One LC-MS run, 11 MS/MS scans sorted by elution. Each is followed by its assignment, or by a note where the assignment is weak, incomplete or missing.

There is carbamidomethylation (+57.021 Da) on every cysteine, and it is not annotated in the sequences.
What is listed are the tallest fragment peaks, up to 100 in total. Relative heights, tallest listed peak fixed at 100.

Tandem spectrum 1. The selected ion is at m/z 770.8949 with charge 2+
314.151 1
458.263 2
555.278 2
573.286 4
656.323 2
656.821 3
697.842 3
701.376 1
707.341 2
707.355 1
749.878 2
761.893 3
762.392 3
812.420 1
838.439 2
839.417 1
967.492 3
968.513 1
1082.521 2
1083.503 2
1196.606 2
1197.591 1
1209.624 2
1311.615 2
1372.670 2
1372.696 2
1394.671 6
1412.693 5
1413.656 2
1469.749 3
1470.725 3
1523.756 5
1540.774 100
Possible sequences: no peptide assigned

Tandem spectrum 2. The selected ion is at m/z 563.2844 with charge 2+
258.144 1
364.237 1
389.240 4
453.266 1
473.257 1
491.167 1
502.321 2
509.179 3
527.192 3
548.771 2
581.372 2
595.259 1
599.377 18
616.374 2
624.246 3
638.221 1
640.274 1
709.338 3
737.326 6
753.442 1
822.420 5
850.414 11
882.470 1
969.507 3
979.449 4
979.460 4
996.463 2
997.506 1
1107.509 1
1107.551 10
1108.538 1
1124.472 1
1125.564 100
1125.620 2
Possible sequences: none found

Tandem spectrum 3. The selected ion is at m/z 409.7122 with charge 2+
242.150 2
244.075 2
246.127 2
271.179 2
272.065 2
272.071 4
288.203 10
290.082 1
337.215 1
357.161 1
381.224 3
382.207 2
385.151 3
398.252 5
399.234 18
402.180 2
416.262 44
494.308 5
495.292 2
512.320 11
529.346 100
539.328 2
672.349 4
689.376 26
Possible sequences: unknown

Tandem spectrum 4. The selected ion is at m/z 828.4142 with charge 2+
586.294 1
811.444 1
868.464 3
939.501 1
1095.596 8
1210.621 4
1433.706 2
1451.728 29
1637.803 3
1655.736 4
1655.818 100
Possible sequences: no reliable match

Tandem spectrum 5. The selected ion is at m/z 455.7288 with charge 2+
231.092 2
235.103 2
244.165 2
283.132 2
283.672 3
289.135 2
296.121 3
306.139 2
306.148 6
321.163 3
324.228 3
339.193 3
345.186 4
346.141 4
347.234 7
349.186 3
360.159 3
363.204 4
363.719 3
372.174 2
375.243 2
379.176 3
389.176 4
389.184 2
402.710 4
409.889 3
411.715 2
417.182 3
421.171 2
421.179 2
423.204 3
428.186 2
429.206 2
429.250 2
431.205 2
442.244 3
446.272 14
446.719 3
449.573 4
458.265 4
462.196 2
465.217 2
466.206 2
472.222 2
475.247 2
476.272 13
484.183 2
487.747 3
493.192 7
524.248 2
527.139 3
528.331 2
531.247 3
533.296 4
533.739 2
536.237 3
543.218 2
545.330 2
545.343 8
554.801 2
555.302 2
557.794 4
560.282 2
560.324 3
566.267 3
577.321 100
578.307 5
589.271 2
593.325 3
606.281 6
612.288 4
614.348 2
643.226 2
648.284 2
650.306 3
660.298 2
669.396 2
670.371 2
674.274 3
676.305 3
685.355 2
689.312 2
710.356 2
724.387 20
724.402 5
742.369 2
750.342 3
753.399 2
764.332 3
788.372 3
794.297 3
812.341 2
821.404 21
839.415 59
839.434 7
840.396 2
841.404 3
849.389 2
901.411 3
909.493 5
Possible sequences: no peptide assigned

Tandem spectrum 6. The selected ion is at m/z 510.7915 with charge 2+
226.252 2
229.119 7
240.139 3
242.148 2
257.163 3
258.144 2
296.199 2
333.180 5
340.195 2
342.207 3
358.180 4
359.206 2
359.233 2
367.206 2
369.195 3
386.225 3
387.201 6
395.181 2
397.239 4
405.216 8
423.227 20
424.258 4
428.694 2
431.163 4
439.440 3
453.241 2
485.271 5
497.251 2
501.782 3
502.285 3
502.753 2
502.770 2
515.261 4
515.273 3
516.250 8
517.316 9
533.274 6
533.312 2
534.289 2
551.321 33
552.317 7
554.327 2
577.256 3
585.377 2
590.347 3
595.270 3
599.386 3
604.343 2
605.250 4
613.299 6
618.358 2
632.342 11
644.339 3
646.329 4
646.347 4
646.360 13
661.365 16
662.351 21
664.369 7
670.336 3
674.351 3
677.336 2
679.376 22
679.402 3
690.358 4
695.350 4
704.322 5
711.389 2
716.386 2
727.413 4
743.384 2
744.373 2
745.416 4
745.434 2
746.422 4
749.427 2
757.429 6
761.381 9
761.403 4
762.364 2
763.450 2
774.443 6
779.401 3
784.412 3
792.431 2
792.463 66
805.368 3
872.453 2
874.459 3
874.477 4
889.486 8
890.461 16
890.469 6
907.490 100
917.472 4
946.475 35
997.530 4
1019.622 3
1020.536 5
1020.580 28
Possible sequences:
  LDLQKFEK	very strong
Peaks accounted for:
b2 229.119
internal LQ 242.148
internal QK 257.163
y2-H2O 258.144
y5++ 340.195
b3 342.207
y3-H2O 405.216
y3 423.227
b4-NH3 453.241
internal DLQK 485.271
precursor-H2O++ 501.782
precursor-NH3++ 502.285
internal LQKF 517.316
internal QKFE 533.274
y4-H2O 533.312
y4-NH3 534.289
y4 551.321
y5-H2O 661.365
y5-NH3 662.351
y5 679.376
b6-H2O 727.413
b6 745.416
y6-H2O 774.443
y6 792.463
b7 874.459
y7-H2O 889.486
y7-NH3 890.461
y7 907.490
precursor 1020.580

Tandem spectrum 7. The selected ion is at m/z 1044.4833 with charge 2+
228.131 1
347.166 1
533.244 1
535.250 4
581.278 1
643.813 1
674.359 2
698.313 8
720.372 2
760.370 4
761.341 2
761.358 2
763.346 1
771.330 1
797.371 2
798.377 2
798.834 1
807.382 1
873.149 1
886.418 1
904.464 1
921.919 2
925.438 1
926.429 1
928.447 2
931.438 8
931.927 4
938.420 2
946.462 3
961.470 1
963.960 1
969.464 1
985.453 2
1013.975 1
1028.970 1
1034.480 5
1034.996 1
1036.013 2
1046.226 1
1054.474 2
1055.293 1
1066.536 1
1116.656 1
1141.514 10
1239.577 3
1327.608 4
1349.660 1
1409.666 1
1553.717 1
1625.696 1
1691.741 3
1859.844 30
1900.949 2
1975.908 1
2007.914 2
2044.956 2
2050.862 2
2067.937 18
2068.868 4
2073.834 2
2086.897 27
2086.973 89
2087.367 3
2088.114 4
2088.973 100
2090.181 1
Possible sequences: no reliable match
Part of the spectrum fits: LNPASNYSVSEQVYSTGDR [z=2] - y3 347.166, y5 535.250, y6 698.313, y8 925.438, b9 946.462, y9 1054.474, y10 1141.514, y12 1327.608, y15 1691.741, y17 1859.844

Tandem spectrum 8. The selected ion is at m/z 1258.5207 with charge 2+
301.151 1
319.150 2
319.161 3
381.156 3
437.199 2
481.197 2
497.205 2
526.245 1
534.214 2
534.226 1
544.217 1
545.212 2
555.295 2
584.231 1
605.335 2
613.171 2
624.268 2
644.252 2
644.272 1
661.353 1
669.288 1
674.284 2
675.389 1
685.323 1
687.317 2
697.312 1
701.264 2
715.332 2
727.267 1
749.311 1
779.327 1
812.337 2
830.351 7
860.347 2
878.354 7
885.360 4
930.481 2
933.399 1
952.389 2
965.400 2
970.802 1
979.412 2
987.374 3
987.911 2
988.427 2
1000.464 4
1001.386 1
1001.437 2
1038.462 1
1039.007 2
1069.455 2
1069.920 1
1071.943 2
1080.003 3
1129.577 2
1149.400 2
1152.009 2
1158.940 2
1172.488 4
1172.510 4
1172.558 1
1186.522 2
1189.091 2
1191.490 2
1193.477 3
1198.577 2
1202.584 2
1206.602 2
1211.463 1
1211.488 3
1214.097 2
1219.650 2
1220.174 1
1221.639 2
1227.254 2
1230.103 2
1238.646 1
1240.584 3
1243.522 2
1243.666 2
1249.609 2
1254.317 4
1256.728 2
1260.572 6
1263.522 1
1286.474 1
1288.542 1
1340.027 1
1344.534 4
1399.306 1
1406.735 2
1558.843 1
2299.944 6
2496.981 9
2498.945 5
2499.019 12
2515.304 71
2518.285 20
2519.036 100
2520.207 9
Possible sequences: not identified

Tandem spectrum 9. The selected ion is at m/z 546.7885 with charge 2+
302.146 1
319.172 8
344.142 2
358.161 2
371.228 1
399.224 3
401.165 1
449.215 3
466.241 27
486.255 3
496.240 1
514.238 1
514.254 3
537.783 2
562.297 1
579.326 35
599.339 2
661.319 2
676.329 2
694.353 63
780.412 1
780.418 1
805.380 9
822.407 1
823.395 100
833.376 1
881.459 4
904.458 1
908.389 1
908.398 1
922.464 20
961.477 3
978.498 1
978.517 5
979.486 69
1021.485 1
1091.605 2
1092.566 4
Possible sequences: none found

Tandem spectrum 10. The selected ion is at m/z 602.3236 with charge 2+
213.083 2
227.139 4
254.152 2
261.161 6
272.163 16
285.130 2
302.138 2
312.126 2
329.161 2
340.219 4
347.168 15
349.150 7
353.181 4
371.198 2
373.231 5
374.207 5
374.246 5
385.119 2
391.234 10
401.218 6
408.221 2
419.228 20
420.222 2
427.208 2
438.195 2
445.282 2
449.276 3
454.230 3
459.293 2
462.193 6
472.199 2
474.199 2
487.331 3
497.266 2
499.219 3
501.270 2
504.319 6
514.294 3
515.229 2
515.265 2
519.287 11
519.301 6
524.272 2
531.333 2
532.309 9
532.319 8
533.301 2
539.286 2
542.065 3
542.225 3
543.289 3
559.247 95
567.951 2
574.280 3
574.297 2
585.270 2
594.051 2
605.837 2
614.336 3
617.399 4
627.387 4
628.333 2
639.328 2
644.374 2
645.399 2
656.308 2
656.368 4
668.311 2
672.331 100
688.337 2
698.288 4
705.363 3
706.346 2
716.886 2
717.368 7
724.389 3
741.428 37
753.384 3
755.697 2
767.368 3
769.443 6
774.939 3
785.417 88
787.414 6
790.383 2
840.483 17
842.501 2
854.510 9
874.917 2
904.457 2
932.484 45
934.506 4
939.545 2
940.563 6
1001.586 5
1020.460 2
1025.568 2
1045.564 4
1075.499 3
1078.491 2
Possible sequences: no reliable match

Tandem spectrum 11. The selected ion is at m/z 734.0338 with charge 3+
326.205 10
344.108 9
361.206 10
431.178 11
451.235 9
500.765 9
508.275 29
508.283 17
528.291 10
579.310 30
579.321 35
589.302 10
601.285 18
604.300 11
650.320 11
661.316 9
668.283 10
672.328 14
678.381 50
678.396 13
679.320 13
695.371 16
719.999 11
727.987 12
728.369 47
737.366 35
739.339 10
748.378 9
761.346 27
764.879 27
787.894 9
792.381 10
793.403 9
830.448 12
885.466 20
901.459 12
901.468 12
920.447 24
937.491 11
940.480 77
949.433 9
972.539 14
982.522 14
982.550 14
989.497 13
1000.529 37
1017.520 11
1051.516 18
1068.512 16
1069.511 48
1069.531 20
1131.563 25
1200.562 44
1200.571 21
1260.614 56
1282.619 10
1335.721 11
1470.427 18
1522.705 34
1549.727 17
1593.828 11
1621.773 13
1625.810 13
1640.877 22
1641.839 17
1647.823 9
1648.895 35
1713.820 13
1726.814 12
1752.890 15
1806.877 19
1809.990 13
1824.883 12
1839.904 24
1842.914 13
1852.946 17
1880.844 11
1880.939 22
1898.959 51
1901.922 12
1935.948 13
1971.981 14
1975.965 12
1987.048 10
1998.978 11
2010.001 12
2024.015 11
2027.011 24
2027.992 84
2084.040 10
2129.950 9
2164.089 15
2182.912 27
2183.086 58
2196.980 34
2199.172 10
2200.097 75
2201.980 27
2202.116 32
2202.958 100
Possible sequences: not identified

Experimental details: The origin of the sample is Chryseobacterium nematophagum. Conditions of this sample: material: culture supernatant (secreted proteins); time: overnight culture; extract: TCA precipitation. Peptides were generated by digestion with trypsin. For these measurements the instrument was timsTOF HT.